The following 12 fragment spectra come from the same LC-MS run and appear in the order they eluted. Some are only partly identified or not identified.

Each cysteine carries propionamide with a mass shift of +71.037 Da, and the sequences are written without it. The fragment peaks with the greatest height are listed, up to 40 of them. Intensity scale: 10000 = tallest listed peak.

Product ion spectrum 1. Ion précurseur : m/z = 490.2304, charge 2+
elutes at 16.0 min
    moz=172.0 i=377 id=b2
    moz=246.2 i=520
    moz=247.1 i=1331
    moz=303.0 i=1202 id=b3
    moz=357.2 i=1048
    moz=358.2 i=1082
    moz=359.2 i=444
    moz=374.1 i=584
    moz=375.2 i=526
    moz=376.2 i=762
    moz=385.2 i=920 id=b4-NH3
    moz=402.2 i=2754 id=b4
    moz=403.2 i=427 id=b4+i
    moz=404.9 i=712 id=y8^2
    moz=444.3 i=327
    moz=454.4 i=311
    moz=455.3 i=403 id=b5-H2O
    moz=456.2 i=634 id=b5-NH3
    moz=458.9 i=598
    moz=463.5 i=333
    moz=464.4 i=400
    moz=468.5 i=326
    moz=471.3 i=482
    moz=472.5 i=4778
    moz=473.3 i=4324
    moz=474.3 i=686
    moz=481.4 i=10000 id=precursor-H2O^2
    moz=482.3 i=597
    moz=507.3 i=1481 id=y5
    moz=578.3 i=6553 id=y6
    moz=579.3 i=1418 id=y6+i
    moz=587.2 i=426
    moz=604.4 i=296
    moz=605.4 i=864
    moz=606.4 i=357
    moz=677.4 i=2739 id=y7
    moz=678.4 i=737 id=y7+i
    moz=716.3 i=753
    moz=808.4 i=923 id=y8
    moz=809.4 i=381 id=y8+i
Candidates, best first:
1) GNMVAN(+0.98)GTSK, 0.30

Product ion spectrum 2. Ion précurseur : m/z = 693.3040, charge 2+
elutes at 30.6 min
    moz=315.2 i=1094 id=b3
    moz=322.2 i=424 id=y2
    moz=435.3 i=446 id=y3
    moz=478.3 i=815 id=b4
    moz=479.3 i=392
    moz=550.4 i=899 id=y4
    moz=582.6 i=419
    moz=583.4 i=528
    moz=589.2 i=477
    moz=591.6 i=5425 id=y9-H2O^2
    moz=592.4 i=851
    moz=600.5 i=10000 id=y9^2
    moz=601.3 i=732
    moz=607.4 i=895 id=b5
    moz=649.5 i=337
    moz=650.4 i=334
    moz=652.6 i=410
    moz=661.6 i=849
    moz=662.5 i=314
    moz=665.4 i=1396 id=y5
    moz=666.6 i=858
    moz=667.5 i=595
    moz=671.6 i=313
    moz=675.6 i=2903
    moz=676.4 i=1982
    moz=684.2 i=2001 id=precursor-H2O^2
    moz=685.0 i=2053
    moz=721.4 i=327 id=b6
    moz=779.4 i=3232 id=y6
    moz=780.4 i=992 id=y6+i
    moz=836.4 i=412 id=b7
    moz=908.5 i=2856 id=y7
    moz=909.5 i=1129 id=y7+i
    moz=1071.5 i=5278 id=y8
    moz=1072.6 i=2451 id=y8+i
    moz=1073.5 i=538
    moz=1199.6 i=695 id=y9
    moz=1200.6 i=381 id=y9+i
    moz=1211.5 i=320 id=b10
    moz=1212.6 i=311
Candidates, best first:
1) SVQYENDDLM(+15.99)R, 0.99
Precursor mass error: +0.4 ppm | Residues the ladder does not order: S1-V2

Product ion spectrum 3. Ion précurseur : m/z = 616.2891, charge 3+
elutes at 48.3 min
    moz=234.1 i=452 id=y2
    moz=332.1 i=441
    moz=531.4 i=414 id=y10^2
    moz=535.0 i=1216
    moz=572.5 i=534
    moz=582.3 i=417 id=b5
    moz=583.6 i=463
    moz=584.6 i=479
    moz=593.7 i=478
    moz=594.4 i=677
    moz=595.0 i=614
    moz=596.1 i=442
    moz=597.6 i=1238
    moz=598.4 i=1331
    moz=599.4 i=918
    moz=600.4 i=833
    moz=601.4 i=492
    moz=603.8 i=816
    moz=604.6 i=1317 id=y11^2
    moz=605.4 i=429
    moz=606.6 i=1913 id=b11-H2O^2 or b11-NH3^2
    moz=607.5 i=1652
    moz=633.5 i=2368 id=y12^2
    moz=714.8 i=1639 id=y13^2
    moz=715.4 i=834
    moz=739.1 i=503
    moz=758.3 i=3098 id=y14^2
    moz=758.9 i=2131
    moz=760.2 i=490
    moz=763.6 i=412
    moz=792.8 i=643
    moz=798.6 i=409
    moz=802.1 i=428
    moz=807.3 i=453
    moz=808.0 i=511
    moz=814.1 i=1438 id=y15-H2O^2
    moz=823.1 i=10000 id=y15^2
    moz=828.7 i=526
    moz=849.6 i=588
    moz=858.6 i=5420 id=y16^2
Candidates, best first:
1) MAESYGFDISKPATN(+0.98)SK, 0.90
Precursor mass error: -0.0 ppm | Residues the ladder does not order: D8-N15, S16-K17

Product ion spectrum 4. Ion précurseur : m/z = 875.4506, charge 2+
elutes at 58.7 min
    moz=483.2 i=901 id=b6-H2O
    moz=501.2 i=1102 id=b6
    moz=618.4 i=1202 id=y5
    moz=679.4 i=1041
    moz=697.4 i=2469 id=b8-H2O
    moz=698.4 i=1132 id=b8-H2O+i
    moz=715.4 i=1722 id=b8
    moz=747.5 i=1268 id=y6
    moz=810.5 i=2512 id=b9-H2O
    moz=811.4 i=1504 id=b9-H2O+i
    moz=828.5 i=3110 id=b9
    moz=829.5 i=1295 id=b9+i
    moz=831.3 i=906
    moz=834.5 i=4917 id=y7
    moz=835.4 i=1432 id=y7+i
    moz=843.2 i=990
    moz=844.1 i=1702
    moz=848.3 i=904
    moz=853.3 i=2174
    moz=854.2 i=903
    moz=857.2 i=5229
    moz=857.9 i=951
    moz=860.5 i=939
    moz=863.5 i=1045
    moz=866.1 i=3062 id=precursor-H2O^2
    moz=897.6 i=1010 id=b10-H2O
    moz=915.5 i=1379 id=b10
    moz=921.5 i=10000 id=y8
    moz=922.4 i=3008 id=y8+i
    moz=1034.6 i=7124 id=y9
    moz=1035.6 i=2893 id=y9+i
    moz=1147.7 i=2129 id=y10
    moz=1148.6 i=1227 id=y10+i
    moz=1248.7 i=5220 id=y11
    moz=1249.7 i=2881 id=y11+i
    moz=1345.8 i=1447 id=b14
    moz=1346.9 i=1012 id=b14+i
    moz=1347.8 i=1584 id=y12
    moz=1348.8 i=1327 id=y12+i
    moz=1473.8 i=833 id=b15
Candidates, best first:
1) SGSGLVTLISSEDVQEK as its M+1 isotope, 0.99
Residues the ladder does not order: S1-L5, D13-V14, E16-K17

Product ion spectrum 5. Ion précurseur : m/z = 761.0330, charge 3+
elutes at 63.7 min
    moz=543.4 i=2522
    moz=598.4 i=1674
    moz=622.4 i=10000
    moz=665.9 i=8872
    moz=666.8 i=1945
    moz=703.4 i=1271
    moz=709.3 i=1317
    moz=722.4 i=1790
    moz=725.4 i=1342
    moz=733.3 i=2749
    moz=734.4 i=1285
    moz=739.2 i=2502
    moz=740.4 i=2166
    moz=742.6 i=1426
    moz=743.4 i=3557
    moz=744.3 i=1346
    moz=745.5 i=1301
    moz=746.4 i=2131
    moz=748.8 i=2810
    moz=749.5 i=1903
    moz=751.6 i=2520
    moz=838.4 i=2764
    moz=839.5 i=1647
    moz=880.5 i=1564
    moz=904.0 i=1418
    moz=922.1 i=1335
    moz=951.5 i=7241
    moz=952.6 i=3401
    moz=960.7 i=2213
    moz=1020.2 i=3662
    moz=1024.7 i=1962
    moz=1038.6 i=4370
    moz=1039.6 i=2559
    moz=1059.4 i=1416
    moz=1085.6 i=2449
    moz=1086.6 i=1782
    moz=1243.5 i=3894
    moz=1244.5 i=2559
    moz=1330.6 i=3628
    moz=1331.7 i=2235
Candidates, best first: not identified

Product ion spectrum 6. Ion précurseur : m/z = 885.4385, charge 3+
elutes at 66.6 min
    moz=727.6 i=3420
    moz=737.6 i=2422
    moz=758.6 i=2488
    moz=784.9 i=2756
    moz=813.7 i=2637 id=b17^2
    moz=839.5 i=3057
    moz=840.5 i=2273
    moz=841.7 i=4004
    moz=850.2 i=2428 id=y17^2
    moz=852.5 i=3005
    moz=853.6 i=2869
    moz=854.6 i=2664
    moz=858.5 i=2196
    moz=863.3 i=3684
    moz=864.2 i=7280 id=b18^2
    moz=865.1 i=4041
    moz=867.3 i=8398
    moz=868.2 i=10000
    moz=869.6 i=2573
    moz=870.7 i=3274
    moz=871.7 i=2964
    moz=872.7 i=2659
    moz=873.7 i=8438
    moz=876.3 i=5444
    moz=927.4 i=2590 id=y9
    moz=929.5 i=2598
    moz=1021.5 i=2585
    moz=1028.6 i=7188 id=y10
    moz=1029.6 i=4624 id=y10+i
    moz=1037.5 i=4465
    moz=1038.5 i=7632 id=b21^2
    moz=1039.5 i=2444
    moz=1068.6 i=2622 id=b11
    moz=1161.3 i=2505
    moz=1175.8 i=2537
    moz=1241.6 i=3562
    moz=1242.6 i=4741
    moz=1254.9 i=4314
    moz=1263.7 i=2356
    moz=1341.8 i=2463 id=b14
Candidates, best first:
1) VIGNDSLAGQIASDNGITFTTDASGTK as its M+1 isotope, 0.55

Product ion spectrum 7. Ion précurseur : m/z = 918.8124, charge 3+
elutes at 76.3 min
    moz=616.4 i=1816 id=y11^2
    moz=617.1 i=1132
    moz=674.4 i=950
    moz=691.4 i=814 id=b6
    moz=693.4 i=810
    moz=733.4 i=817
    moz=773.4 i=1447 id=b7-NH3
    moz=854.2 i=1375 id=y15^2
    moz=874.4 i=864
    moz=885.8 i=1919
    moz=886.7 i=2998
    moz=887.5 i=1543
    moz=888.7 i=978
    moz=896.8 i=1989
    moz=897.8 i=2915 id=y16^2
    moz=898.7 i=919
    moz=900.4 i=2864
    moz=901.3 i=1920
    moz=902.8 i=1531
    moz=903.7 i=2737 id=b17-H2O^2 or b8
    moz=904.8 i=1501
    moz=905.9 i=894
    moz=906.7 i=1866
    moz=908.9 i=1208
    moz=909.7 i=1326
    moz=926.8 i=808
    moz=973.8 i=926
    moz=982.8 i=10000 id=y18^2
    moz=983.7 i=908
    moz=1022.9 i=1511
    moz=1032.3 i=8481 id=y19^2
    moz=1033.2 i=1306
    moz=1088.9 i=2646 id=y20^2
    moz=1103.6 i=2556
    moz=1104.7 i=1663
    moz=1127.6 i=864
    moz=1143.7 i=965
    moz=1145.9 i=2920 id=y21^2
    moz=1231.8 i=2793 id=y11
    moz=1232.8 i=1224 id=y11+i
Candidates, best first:
1) GENYNLVIGSNTFIPGFEEQLVGKK as its M+1 isotope, 0.85
Residues the ladder does not order: G1-Y4, I8-G9, N11-I14, P15-K25

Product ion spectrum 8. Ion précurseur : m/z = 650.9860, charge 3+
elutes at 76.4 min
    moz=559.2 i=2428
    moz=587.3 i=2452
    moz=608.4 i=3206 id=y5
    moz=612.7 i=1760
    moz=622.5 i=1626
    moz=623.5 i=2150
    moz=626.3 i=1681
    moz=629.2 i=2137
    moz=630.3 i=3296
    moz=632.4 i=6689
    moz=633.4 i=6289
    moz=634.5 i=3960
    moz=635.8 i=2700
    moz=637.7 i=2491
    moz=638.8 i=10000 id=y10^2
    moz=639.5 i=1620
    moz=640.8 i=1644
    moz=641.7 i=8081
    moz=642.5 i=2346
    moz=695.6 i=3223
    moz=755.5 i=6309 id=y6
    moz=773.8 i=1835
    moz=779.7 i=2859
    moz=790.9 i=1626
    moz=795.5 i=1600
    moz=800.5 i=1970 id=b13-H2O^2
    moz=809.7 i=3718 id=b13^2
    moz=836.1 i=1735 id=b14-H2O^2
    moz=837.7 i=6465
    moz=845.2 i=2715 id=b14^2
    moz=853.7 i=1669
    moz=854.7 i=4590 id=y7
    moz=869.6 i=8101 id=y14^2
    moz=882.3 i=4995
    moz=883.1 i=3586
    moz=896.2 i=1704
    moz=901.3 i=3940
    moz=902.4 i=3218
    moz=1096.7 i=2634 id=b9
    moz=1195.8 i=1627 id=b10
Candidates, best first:
1) VLSFIDYEEVFQM(+15.99)ADK as its M+1 isotope, 0.35

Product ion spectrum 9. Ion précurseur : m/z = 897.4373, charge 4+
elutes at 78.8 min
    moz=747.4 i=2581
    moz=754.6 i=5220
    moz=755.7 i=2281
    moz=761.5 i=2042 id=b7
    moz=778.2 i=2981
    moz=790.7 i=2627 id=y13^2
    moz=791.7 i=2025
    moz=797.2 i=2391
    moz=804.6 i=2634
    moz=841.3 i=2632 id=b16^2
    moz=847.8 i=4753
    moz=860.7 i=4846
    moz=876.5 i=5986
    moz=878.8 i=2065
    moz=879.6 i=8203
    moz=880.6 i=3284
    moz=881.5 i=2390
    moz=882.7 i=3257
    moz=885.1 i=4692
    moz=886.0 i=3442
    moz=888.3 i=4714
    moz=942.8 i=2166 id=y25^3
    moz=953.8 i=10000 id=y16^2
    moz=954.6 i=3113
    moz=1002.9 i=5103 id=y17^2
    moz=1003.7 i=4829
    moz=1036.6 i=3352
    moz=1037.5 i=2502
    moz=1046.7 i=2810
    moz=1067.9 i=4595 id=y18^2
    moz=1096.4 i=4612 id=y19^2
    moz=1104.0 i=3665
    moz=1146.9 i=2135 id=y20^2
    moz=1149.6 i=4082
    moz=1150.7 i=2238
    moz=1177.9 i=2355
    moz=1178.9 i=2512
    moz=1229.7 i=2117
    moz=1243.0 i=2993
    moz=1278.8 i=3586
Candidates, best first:
1) VKDGDFVVFN(+0.98)GDTGEVIVNPDEETINKYTELK as its M+1 isotope, 0.50
2) VKDGDFVVFNGDTGEVIVNPDEETIN(+0.98)KYTELK as its M+1 isotope, 0.20
3) VKDGDFVVFNGDTGEVIVN(+0.98)PDEETINKYTELK as its M+1 isotope, 0.15

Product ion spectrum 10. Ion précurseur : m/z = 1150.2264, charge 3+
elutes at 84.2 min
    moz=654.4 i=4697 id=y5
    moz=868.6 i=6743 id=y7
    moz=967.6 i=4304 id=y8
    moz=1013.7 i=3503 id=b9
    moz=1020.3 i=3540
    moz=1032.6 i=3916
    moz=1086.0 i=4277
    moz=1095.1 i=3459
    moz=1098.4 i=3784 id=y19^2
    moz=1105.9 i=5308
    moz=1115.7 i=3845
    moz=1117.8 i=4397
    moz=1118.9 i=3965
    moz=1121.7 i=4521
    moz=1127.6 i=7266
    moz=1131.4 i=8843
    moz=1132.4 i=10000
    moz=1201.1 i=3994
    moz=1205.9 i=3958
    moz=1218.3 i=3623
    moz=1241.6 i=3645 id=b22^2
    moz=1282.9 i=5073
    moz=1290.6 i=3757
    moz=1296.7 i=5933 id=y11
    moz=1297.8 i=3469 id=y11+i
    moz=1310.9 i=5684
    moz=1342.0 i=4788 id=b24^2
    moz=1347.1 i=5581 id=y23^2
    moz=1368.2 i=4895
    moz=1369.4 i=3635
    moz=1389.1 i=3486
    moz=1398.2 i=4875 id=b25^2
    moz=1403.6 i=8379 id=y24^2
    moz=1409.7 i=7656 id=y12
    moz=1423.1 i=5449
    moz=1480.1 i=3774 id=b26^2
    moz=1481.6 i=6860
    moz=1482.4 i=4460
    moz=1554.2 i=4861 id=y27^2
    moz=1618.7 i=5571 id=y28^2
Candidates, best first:
1) VLEGEDLQEQIQ(+0.98)SMTHSIIEEAVTLYTQDK, 0.50
2) VLEGEDLQEQ(+0.98)IQSMTHSIIEEAVTLYTQDK, 0.20
3) VLEGEDLQ(+0.98)EQIQSMTHSIIEEAVTLYTQDK, 0.20
The site of the modification is ambiguous.

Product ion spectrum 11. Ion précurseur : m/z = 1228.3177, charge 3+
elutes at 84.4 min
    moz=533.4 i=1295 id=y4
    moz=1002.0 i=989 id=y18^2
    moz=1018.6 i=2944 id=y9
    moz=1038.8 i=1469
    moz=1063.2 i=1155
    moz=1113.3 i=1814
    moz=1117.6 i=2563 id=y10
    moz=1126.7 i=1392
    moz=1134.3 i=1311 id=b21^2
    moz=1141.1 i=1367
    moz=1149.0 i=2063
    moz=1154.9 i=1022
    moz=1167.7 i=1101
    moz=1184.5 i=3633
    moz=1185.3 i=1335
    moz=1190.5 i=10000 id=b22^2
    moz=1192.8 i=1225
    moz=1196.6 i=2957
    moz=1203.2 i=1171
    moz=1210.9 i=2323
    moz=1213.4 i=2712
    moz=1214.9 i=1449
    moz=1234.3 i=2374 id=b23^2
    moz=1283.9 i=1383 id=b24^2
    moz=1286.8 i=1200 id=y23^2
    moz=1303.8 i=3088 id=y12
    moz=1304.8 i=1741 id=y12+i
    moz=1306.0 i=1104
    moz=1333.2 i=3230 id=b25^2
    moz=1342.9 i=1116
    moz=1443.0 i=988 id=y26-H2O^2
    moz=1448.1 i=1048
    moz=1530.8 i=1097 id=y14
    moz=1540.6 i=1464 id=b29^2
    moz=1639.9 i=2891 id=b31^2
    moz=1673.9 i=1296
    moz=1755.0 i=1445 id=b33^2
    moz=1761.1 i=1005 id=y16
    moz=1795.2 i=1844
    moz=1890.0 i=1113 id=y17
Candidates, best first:
1) VLLTGILADSKDILDILEDN(+0.98)NISVVADDLAQETR, 0.75
2) VLLTGILADSKDILDILEDNN(+0.98)ISVVADDLAQETR, 0.10
The site of the modification is ambiguous.

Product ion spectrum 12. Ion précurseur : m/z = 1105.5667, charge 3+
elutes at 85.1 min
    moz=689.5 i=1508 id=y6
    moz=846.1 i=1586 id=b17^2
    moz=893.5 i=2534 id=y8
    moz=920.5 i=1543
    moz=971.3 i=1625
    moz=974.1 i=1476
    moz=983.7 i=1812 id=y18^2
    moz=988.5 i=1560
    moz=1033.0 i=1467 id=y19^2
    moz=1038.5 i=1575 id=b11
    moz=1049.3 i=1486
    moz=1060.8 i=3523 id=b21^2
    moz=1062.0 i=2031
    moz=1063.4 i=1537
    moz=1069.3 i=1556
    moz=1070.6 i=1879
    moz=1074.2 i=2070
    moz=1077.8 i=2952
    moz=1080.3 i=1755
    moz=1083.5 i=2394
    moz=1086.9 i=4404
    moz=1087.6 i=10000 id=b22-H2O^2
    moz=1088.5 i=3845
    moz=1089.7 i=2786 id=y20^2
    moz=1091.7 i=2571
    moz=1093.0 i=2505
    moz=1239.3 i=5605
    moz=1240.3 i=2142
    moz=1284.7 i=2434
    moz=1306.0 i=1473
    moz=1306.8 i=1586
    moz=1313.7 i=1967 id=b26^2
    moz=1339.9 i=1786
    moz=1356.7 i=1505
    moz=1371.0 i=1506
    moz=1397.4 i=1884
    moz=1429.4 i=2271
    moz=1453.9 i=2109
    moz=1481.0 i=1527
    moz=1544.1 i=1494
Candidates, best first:
1) QIAINAGLEGAVIVQNVVN(+0.98)SEAETGFDALNEK, 0.30
2) QIAINAGLEGAVIVQN(+0.98)VVNSEAETGFDALNEK, 0.10
3) QIAINAGLEGAVIVQNVVNSEAETGFDALNEK as its M+1 isotope, 0.05

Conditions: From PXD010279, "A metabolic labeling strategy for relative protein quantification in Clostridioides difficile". The biological material was derived from Clostridioides difficile 630. Cytosolic protein from sonicated cells, 14N sample mixed 1:1 with 15N heavy standard, SDS-PAGE with 10 gel slices, in-gel trypsin digestion, iRT peptides; nanoLC C18 80 min gradient, LTQ Orbitrap Velos Pro, top-20 DDA. Sample details: strain: 630Δerm; material: cells; extract: cytosolic protein fraction; medium: brain heart infusion (BHI) complex medium; time: late exponential phase; internal standard: 15N-labelled cells grown on 15N-CDCM. For digestion, trypsin was used. MS instrument: LTQ Orbitrap Velos | fragmentation: CID. MS2 resolution: low (0.5 m/z tolerance).